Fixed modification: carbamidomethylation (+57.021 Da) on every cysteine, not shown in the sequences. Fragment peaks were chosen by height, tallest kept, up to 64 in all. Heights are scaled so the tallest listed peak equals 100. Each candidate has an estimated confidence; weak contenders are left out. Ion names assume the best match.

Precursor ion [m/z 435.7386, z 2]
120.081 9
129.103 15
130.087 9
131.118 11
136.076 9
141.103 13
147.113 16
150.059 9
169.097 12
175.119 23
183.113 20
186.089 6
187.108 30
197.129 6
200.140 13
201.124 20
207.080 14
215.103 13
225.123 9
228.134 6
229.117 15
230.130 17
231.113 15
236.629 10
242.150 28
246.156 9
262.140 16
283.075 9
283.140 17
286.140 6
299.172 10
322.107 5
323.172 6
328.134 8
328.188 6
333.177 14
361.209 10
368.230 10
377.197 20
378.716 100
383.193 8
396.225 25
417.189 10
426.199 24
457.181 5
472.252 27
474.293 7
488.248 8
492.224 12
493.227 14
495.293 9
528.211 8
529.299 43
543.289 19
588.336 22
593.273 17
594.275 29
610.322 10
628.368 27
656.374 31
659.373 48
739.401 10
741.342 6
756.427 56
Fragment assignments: y1 175.119 | a2 187.108 | b2 215.103 | y4 2+ 236.629 | b3 328.188 | y4 472.252 | y5 543.289 | y6 656.374
Hits:
#1 DVLAPAER	90%
PTMs: none | Formula: C37H63N11O13 | Monoisotopic mass: 869.4607 Da | Error: +2.3 ppm | Observed mass: 869.463 Da | Order not fixed by the main ion series: D1-V2, P5-E7
Probable co-eluting peptide: IPANLVDK, charge 2, m/z 435.26; its peaks: y1 147.113 | y2 262.140 | y3 361.209 | b4 396.225 | y4 474.293 | y5 588.336 | y6 659.373 | y7 756.427

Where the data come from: Sample origin: Moorella thermoacetica ATCC 39073. The sample: strain: ATCC 39073. Proteins were proteolysed with trypsin. Acquisition details: instrument Orbitrap Fusion Lumos, fragmentation HCD.